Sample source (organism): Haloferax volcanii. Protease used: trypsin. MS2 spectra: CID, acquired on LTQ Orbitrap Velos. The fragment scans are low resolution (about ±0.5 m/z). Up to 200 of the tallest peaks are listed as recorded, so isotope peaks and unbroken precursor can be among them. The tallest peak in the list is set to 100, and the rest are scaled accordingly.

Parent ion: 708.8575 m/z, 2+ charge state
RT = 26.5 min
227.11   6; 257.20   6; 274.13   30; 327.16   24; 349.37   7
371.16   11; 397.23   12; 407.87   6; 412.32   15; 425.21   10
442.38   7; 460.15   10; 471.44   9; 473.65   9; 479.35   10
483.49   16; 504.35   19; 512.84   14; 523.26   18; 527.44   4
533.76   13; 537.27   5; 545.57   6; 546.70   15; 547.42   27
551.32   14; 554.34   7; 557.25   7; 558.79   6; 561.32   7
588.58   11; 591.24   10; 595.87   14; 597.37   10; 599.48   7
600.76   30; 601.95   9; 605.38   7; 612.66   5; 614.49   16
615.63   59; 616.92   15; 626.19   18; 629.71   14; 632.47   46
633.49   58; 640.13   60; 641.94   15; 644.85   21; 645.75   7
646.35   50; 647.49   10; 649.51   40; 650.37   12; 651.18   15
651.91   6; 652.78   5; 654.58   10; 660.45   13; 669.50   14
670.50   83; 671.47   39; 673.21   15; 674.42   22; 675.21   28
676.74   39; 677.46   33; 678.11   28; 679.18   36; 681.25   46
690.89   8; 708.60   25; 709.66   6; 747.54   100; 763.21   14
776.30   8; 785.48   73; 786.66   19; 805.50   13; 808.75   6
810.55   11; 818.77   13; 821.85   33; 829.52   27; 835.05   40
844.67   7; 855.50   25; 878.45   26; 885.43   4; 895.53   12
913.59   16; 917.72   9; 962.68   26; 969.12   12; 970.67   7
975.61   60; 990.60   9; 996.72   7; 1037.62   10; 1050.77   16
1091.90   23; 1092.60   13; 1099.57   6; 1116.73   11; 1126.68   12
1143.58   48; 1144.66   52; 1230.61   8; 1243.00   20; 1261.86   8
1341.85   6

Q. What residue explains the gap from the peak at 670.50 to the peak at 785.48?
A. That is a gap of 114.98, so it matches aspartate (D) (residue mass 115.03).

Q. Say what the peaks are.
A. 274.13 -> y2, 504.35 -> y4, 632.47 -> y5, 747.54 -> y6, 975.61 -> y8, 442.38 -> b4, 670.50 -> b6, 785.48 -> b7, 913.59 -> b8, 1143.58 -> b10, 257.20 -> y2-NH3, 895.53 -> b8-H2O, 996.72 -> b9-H2O, 1126.68 -> b10-NH3, 527.44 -> a5, 671.47 -> b6 isotope, 786.66 -> b7 isotope

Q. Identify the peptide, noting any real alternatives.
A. VARDLDDQTEVR (0.99)

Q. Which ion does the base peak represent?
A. The signal at m/z 747.54 corresponds to y6, namely the last 6 residues (DQTEVR), charge 1+.